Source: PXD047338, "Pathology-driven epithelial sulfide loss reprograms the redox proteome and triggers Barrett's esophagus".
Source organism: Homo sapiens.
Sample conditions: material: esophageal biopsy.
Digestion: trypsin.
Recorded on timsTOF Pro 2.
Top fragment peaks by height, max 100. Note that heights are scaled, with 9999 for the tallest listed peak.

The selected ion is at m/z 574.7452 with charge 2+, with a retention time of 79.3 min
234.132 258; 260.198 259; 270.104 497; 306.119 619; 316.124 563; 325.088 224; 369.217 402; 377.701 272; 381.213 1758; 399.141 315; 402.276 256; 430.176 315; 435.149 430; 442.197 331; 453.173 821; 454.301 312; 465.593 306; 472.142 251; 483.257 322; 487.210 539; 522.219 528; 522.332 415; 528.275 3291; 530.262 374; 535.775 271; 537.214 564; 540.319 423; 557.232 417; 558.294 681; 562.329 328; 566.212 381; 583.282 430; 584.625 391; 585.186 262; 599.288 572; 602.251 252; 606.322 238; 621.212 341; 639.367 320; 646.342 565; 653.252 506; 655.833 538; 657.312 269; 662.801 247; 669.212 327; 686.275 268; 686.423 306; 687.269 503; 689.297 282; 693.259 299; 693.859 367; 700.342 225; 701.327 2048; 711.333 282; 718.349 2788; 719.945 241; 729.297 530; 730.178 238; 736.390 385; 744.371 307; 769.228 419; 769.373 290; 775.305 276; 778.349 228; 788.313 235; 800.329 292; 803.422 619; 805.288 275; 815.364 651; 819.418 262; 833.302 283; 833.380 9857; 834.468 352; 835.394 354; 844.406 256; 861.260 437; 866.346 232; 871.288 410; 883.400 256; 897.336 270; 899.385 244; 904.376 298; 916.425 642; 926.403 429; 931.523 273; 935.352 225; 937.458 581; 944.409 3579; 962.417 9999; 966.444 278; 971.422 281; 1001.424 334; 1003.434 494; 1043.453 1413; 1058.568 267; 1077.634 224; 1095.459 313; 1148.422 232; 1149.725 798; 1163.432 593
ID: DAEDW[Trp->Kynurenin]FFSK
Conf.: probable, 90%
PTMs: oxidation to kynurenine on W5
Formula: C53H69N11O18
Calculated monoisotopic mass: 1147.4822 Da
Precursor mass error: -5.5 ppm
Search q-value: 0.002
Source protein: Keratin, type I cytoskeletal 17 (KRT17, Q04695)
Location: 270-278
Neutral mass: 1147.476 Da
Annotated peaks:
m/z 962.42: y7
m/z 833.38: y6
m/z 944.41: y7-H2O
m/z 528.28: y4
m/z 718.35: y5
m/z 701.33: y5-NH3
m/z 381.21: y3
m/z 453.17: internal DW[Trp->Kynurenin]F
m/z 815.36: y6-H2O
m/z 435.15: internal EDW[Trp->Kynurenin]
m/z 621.21: b5
m/z 897.34: b7-H2O
m/z 700.34: y5-H2O